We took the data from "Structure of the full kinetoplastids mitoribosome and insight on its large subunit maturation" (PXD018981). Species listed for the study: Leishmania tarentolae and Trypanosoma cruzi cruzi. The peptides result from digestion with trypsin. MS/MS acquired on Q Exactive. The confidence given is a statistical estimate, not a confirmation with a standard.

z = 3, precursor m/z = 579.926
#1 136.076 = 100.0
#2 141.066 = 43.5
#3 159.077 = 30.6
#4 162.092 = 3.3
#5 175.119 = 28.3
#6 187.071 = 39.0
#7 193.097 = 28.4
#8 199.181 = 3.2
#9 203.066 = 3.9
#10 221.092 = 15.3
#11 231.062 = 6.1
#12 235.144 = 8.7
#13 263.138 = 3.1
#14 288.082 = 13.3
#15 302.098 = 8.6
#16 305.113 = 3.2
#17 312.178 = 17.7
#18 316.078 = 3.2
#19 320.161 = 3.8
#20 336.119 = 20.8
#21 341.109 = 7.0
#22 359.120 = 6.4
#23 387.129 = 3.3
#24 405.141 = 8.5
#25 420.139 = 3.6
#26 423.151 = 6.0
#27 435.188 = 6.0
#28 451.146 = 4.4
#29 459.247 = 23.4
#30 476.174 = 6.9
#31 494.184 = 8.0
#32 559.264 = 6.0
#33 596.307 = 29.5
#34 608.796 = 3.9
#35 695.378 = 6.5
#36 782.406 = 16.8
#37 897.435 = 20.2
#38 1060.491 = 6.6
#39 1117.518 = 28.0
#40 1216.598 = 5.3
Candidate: ADDGYVGYDSVHFHR
Certainty: 0.99
Theoretical neutral mass: 1736.7543 Da | Intensity explained: 85% | Backbone bonds with an ion: 13 of 14 | Taxon: Leishmania tarentolae
Peak assignments: 136.076 imm. Y, 159.077 a2+, 175.119 y1+, 187.071 b2+, 193.097 int GY-CO, 203.066 int DS, 221.092 int GY, 231.062 int DD, 235.144 int YV-CO, 263.138 int YV, 288.082 int DDG, 302.098 b3+, 312.178 y2+, 320.161 int GYV, 336.119 int DGY, 341.109 b4-H2O+, 359.120 b4+, 423.151 int GYDS, 435.188 int DGYV, 451.146 int DDGY, 459.247 y3+, 559.264 y9++, 596.307 y4+, 608.796 y10++, 695.378 y5+, 782.406 y6+, 897.435 y7+, 1060.491 y8+, 1117.518 y9+, 1216.598 y10+